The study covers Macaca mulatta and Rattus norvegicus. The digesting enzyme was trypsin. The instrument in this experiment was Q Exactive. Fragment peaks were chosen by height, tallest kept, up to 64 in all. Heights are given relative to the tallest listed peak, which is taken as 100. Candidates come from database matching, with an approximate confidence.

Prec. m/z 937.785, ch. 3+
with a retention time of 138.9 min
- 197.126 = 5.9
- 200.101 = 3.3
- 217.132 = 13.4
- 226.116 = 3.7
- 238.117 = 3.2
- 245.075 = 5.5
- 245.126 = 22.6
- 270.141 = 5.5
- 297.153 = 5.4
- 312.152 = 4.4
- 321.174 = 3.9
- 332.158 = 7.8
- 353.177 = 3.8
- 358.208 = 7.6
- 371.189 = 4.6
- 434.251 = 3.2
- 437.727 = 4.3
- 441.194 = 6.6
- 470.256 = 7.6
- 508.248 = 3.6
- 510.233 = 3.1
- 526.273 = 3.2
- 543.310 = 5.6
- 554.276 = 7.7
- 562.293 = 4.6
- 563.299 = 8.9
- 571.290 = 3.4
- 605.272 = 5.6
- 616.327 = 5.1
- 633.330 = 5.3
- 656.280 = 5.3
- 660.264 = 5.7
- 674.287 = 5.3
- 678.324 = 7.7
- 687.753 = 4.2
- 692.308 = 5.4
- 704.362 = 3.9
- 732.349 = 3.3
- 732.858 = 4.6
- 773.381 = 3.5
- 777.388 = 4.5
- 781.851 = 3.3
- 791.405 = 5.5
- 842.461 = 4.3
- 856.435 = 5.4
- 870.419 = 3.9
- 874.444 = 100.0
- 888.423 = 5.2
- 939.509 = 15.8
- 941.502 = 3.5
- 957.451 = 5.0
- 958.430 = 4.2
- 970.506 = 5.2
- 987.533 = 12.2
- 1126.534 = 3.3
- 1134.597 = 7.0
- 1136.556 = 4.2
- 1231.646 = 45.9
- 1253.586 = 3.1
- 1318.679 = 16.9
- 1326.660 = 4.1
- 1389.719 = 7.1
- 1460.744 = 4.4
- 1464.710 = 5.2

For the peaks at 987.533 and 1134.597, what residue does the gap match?
Measured gap 147.064 versus residue mass 147.068: a match to phenylalanine (F).

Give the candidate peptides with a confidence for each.
VSTTTDSPVS[Phospho]PAQAASPFIPVDELSSK 0.98

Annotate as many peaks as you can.
int PV = 197.126, int AQ = 200.101, int PF-28 = 217.132, int DE = 245.075, int PF = 245.126, b3-18 = 270.141, int PAQ = 297.153, int PVD = 312.152, y3 = 321.174, int SPF = 332.158, int PFI = 358.208, b4-18 = 371.189, y8^2+ = 437.727, int PVDE = 441.194, int PVDEL = 554.276, y5 = 563.299, b6 = 605.272, y11^2+ = 616.327, b7-18 = 674.287, y6 = 678.324, b7 = 692.308, y7 = 777.388, y8-18 = 856.435, b9-18 = 870.419, y8 = 874.444, b9 = 888.423, b10-98 = 957.451, y9-17 = 970.506, y9 = 987.533, y10 = 1134.597, y11 = 1231.646, b13-98 = 1253.586, y12 = 1318.679, y13 = 1389.719, y14 = 1460.744

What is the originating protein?
P2R1A-PPP2R2A-interacting phosphatase regulator 1 (Pabir1, Q6AYT4, Rattus norvegicus), residues 260 to 286.

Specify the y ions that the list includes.
y3, y5, y6, y7, y8, y9, y10, y11, y12, y13 and y14.